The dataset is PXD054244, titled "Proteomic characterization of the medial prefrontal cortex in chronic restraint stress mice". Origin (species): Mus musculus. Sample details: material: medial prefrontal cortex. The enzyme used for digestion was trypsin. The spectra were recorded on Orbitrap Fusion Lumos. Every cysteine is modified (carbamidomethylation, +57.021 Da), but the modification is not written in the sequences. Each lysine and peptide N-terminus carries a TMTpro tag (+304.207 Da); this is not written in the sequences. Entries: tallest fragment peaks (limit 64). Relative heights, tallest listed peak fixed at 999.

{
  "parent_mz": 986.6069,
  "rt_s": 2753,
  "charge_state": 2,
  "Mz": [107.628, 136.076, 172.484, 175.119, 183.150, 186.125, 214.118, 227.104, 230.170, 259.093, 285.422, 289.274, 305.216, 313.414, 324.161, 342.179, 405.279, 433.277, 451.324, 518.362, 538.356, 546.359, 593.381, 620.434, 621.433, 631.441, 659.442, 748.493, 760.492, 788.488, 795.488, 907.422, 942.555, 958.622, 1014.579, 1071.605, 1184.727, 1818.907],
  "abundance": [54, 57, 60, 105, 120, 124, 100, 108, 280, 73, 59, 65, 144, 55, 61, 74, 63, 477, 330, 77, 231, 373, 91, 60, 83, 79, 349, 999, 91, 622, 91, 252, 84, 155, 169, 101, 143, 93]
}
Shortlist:
- QLLEPEPIPLSK: 99%
Modifications: only the fixed ones; Theoretical neutral mass: 1971.1902 Da; Mass error: +4.6 ppm; Matched intensity: 67%; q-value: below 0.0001; From protein: Oxysterol-binding protein-related protein 6 (Osbpl6, Q8BXR9); Location: 54-65; Stretches of unproven order: P5-E6, P7-I8, P9-L10
Labelled peaks:
227.104 internal EP
305.216 intact tag
405.279 a(1)
433.277 b(1)
451.324 y(1)
518.362 a(2)
538.356 y(2)
546.359 b(2)
631.441 a(3)
659.442 b(3)
748.493 y(4)
760.492 a(4)
788.488 b(4)
958.622 y(6)
1014.579 b(6)
1184.727 y(8)